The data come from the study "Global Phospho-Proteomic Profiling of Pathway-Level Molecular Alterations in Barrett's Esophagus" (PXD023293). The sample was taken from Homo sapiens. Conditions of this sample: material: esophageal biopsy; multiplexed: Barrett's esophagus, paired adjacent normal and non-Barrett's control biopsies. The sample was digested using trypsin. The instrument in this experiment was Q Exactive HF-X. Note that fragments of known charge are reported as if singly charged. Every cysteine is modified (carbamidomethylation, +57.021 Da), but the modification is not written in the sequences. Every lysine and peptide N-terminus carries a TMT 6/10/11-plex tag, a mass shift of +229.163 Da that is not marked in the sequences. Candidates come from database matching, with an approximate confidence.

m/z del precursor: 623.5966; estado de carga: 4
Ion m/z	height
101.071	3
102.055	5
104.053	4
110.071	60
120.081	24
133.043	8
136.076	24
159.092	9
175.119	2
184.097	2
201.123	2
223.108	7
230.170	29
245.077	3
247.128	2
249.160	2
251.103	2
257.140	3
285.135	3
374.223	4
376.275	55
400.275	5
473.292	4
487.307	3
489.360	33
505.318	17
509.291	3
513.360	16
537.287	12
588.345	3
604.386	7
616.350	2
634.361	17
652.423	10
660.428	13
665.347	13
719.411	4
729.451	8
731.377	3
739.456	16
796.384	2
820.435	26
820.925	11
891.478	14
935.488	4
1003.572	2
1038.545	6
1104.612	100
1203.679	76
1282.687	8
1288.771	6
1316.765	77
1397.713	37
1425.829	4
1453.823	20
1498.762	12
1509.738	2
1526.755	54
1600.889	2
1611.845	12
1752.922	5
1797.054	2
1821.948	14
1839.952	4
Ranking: {"SGYQMEKDELLSYIK": 0.99}
Precursor error: -3.0 ppm | Intensity explained: 37% | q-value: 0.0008 | Neutral mass: 2490.357 Da
Labelled peaks:
  101.07 Imm-Q
  102.06 Imm-E
  104.05 Imm-M
  136.08 Imm-Y
  230.17 cleaved tag
  374.22 b2+
  376.28 y1+
  489.36 y2+
  509.29 a3+
  537.29 b3+
  652.42 y3+
  665.35 b4+
  731.38 int. EKDE
  739.46 y4+
  796.38 b5+
  1282.69 b7+
  1397.71 b8+
  1498.76 a9+
  1509.74 b9-NH3+
  1526.76 b9+
  1752.92 b11+
  1821.95 b12-H2O+
  1839.95 b12+
Further peaks fit a co-eluting peptide: KCIEDVIHFAWEEK (4+, m/z 623.60): y2+ 505.32, y3+ 634.36, y4+ 820.44, y5+ 891.48, y6+ 1038.55, b5+ 1104.61, b6+ 1203.68, b7+ 1316.77, b8+ 1453.82, b9+ 1600.89